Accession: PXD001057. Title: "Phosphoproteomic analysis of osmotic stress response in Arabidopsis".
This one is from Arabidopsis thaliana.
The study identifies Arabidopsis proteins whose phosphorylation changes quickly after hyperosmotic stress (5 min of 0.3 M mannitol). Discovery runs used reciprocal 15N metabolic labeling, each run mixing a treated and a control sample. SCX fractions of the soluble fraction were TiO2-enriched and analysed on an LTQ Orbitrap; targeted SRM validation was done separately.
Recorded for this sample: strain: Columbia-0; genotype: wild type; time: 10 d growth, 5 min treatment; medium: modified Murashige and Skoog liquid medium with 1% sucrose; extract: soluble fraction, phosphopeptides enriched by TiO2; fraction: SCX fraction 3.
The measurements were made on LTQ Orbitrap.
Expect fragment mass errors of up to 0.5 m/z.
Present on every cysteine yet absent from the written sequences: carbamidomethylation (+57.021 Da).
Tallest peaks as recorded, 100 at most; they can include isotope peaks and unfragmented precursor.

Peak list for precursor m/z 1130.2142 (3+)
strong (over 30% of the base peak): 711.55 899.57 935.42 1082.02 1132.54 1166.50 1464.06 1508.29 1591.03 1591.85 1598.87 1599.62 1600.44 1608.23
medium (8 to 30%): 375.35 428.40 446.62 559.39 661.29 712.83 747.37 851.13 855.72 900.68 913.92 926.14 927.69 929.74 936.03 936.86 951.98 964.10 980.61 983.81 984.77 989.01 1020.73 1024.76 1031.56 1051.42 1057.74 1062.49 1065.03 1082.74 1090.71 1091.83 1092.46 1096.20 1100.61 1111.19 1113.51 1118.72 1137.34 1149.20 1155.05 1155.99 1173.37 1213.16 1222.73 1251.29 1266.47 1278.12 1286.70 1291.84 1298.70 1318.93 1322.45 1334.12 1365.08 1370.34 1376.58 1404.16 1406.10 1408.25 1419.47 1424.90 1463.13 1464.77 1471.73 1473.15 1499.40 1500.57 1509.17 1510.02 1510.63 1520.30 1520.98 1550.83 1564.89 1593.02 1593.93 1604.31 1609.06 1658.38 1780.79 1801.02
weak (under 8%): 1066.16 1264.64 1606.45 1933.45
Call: unassigned
Precursor neutral mass: 3387.621 Da